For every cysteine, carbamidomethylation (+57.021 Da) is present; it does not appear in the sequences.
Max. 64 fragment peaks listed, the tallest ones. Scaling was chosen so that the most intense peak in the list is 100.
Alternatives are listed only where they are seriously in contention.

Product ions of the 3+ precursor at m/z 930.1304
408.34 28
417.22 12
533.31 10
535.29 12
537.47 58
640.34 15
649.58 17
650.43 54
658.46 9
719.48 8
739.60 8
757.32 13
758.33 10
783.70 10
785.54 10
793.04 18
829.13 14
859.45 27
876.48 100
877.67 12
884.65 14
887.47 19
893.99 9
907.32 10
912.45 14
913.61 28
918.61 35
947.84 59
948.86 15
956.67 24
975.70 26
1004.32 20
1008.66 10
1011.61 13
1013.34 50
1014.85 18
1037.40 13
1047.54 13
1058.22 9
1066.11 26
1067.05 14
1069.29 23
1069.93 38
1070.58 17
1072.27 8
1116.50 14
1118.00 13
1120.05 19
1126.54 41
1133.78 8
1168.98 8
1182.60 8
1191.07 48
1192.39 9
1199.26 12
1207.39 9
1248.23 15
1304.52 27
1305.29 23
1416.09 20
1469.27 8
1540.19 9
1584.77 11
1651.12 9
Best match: DCVGPEVENACANPAAGTVILLENLR(+6) 90%
Share of listed intensity explained: 52%
Backbone bonds with an ion: 9 of 25
Protein match: Phosphoglycerate kinase 1 (Pgk1, P09411)
Residues: 98-123
Precursor neutral mass: 2787.369 Da
Labelled peaks:
ion	m/z
y3	408.34
y4	537.47
b6-18	640.34
y5	650.43
b6	658.46
b7 or b14^2	757.32
b15^2	793.04
y16^2 or y7-17	859.45
y7	876.48
y7 13C	877.67
b18^2	907.32
b19-18^2	947.84
y8	975.70
b20^2	1013.34
y20^2	1066.11
b21^2	1069.93
b22^2	1126.54
y10	1133.78
b23^2	1191.07
b24^2 or y24-18^2	1248.23
b15	1584.77

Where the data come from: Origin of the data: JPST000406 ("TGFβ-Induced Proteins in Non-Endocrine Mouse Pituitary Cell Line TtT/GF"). The analysed material came from Mus musculus. Recorded for this sample: strain: TtT/GF; material: cultured cells; silac mix: vehicle (light) and SB431542 TGFβ receptor I inhibitor (heavy); fraction: fraction 1. Protease: trypsin. Mass spectrometer used: LTQ Orbitrap. Fragment tolerance: 0.5 m/z.